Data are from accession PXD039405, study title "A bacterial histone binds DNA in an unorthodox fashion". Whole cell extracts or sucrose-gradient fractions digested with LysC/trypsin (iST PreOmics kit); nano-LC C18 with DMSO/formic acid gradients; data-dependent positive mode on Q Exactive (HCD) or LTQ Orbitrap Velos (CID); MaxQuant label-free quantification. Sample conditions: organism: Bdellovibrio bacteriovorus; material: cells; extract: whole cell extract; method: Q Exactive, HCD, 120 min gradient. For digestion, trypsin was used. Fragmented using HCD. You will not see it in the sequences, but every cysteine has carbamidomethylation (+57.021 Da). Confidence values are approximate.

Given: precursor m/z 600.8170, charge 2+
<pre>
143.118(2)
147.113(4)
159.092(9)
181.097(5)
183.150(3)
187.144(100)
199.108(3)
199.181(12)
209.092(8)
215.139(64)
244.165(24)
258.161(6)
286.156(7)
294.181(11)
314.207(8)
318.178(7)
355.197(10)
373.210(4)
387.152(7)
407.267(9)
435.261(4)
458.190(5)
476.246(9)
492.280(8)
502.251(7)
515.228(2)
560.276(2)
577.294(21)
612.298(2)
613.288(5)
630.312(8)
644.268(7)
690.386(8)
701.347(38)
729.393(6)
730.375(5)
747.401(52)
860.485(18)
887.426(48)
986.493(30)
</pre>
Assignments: 147.113 is y1, 244.165 is y2, 373.210 is y3, 502.251 is y4, 630.312 is y5, 701.347 is y6, 887.426 is y7, 986.493 is y8, 215.139 is b2, 314.207 is b3, 355.197 is y3-H2O, 612.298 is y5-H2O, 613.288 is y5-NH3, 187.144 is a2, 258.161 is internal VW-CO, 286.156 is internal VW, 387.152 is internal QEE, 458.190 is internal AQEE, 515.228 is internal WAQE, 159.092 is Imm-W
Proposed peptide: TLVWAQEEPK
Assignment confidence: confident, 99%
Mods: none; Calculated mass: 1199.6186 Da; Share of listed intensity explained: 66%; Cleavages seen: 8 of 9; Measured neutral mass: 1199.619 Da; Stretches of unproven order: T1-L2
Probable co-eluting peptide: EPIIGLTGTNGK, charge 2, m/z 600.34; its peaks: 318.178 is y3, 476.246 is y5, 577.294 is y6, 747.401 is y8, 860.485 is y9